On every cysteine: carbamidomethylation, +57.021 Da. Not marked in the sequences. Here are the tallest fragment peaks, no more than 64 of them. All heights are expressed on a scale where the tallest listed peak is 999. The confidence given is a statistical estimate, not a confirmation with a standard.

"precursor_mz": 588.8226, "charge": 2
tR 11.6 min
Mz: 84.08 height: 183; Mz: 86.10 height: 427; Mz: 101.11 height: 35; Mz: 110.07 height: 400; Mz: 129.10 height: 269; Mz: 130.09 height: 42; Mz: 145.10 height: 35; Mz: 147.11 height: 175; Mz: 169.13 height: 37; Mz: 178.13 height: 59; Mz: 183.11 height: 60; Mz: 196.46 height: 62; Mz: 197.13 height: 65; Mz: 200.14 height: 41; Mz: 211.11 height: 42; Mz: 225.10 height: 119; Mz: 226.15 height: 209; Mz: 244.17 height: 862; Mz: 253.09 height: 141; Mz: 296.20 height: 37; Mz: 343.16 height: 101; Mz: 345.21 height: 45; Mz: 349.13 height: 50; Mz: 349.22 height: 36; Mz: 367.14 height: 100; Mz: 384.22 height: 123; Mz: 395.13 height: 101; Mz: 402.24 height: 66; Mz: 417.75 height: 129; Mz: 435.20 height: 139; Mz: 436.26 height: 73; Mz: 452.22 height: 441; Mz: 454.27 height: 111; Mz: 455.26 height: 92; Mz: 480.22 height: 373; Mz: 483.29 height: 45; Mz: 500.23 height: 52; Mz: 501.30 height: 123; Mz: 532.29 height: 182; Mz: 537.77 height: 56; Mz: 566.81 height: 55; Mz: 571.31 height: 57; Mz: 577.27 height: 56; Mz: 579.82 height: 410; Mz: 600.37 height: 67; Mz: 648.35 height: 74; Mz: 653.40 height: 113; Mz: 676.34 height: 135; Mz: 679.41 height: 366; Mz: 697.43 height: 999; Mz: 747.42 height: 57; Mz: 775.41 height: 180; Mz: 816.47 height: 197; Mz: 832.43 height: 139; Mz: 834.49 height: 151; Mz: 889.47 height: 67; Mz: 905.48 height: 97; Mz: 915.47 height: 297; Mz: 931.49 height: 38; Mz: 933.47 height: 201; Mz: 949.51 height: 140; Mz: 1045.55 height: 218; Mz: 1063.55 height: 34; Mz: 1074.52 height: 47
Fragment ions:
  84.08 imm K-NH3
  86.10 imm L/I
  101.11 imm K
  110.07 imm H
  129.10 y1-H2O
  130.09 y1-NH3
  147.11 y1
  169.13 internal PV-CO
  197.13 internal PV
  200.14 a2
  211.11 b2-NH3
  225.10 internal DH-CO
  226.15 y2-H2O
  244.17 y2
  253.09 internal DH
  296.20 internal PVV
  343.16 b3
  345.21 y3
  349.22 y7(2+)
  367.14 internal NDH
  384.22 y4-H2O
  402.24 y4
  417.75 y8(2+)
  452.22 a4
  454.27 internal PVVGT
  480.22 b4
  483.29 y5-H2O
  501.30 y5
  532.29 y10(2+)
  577.27 b5
  579.82 p-H2O(2+)
  600.37 y6
  648.35 a6
  676.34 b6
  679.41 y7-H2O
  697.43 y7
  775.41 b7
  816.47 y8-H2O
  832.43 b8
  834.49 y8
  905.48 a9
  915.47 b9-H2O
  933.47 b9
  949.51 y9
  1045.55 y10-H2O
  1063.55 y10
Peptide: INDHPVVGTPK (confident)
Mods: none
Molecular formula: C52H85N15O16
Precursor error: +0.7 ppm
Intensity explained: 88%
Bonds covered: 10 of 10
Protein's organism: Sordaria macrospora
Precursor neutral mass: 1175.631 Da
Stretches of unproven order: none

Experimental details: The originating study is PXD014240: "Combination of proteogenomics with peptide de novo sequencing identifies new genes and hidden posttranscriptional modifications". Sample species: Sordaria macrospora. Digestion: trypsin.